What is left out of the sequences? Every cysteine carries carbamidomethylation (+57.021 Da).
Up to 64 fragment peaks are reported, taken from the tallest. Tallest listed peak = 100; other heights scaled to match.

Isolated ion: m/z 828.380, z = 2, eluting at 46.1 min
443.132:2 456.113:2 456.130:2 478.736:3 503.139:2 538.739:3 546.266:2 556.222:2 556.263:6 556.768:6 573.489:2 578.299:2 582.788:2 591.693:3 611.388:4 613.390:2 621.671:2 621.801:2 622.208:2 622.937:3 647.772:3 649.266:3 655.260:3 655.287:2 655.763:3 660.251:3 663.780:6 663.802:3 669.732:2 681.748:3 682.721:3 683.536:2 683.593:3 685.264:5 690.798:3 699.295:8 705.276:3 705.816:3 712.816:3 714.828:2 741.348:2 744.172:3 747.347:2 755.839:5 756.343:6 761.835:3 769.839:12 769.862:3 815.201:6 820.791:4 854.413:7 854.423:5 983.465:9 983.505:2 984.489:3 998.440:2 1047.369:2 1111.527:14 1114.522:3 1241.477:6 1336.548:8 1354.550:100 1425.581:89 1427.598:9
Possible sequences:
#1 IRDLLY(+79.97)EQY(+79.97)AIV (0.99)
Calculated mass: 1654.7409 Da
Bonds covered: 7 of 11
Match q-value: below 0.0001
From protein: Cleavage and polyadenylation specificity factor subunit 2 (CPSF2, Q9P2I0)
Protein positions: 771-782
Protein's organism: Homo sapiens
Neutral mass: 1654.745 Da
Residues whose order the peaks leave open: I1-L5
Interpreted peaks:
443.132 2 QY(+79.97)A internal
456.113 2 n/a
456.130 2 n/a
478.736 3 n/a
503.139 2 n/a
538.739 3 n/a
546.266 2 n/a
556.222 2 n/a
556.263 6 b8^2
556.768 6 b8^2 iso1
573.489 2 n/a
578.299 2 n/a
582.788 2 n/a
591.693 3 n/a
611.388 4 b5
613.390 2 n/a
621.671 2 n/a
621.801 2 n/a
622.208 2 n/a
622.937 3 n/a
647.772 3 n/a
649.266 3 n/a
655.260 3 n/a
655.287 2 n/a
655.763 3 n/a
660.251 3 n/a
663.780 6 n/a
663.802 3 n/a
669.732 2 n/a
681.748 3 n/a
682.721 3 n/a
683.536 2 n/a
683.593 3 n/a
685.264 5 n/a
690.798 3 n/a
699.295 8 n/a
705.276 3 n/a
705.816 3 n/a
712.816 3 n/a
714.828 2 n/a
741.348 2 n/a
744.172 3 Y(+79.97)EQY(+79.97) internal
747.347 2 n/a
755.839 5 n/a
756.343 6 n/a
761.835 3 n/a
769.839 12 b11^2
769.862 3 n/a
815.201 6 n/a
820.791 4 n/a
854.413 7 b6
854.423 5 n/a
983.465 9 b7
983.505 2 n/a
984.489 3 n/a
998.440 2 n/a
1047.369 2 n/a
1111.527 14 b8
1114.522 3 n/a
1241.477 6 n/a
1336.548 8 b9-H2O
1354.550 100 b9
1425.581 89 b10
1427.598 9 n/a

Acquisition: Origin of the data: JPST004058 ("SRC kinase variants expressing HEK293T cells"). The sample is from Homo sapiens. Recorded for this sample: strain: HEK293T; material: cell lysate; extract: TiO2 phosphopeptide enrichment. The sample was digested using trypsin.